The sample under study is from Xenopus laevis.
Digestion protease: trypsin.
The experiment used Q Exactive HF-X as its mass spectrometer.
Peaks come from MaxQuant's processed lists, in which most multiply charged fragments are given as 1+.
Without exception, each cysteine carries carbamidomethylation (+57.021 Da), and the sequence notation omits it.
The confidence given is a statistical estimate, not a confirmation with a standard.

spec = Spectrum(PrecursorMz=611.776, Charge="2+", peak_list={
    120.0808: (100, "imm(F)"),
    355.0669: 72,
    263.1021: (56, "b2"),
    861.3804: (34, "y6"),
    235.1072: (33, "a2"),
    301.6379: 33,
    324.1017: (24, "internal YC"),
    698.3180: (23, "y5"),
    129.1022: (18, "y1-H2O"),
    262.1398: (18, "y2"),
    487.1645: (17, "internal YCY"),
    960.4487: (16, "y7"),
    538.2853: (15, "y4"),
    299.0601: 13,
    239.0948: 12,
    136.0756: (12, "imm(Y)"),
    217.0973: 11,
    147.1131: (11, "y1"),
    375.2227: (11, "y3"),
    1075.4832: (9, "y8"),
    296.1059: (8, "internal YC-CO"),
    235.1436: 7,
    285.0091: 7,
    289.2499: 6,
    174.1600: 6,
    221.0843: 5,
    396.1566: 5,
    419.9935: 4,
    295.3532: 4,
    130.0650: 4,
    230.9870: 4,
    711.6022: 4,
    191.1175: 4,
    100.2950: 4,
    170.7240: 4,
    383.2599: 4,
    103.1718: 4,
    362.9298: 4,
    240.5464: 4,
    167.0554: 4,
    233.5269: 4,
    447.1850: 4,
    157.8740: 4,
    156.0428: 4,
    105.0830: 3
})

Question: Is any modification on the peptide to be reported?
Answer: No, none to report.

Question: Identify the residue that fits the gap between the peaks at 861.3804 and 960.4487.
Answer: Gap 99.0683: valine (V), residue mass 99.0684.

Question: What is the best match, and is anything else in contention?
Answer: FDVYCYIDK
Confidence: 0.99

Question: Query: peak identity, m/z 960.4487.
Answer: The m/z 960.4487 peak is y7, meaning the last 7 residues (VYCYIDK), charge 1+.

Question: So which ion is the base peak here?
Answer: m/z 120.0808 corresponds to imm(F), i.e. the immonium ion of phenylalanine.